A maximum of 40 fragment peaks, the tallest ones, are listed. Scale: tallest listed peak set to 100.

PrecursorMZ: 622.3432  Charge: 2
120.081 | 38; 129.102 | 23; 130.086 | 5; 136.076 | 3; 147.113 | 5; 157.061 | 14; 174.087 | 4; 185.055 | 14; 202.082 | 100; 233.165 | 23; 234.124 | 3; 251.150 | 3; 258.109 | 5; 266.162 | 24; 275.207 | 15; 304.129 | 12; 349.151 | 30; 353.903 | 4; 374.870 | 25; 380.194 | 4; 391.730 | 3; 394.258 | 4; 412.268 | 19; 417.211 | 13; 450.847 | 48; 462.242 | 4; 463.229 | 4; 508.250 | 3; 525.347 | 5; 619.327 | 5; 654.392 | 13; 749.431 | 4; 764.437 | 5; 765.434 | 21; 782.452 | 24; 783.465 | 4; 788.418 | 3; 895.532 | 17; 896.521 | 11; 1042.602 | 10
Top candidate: SNFIQEIHKK
Assignment confidence: secure
Modifications: none | Elemental formula: C56H90N16O16 | Calculated mass: 1242.6721 Da | Error: -0.2 ppm | Matched intensity: 69% | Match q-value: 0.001 | Source protein: 60 kDa chaperonin (PF3D7_1232100, Q8I0V3) | Residues: 501-510 | Taxon: Plasmodium falciparum | Observed mass: 1242.672 Da | Stretches of unproven order: S1-N2
Peak annotations:
mz,ion
147.113,y(1)
275.207,y(2)
412.268,y(3)
525.347,y(4)
654.392,y(5)
782.452,y(6)
391.730,y(6)(2+)
895.532,y(7)
1042.602,y(8)
202.082,b(2)
349.151,b(3)
129.102,y(1)-H2O
130.086,y(1)-NH3
394.258,y(3)-H2O
764.437,y(6)-H2O
765.434,y(6)-NH3
185.055,b(2)-NH3
174.087,a(2)
251.150,int. IH
258.109,int. QE
266.162,int. HK
380.194,int. EIH
508.250,int. QEIH
120.081,Imm-F

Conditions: Sample origin: Plasmodium falciparum 3D7. Sample conditions: material: infected red blood cells, mid-trophozoite stage; genotype: PTP7-GFP endogenous tag; treatment: GFP-Trap pull-down of PTP7-GFP; time: mid-trophozoite stage; medium: RPMI 1640 with human serum and AlbuMAX II, human red blood cells; extract: co-immunoprecipitation eluate (GFP-Trap). The peptides come from proteins digested with trypsin. Spectra were acquired on Q Exactive HF.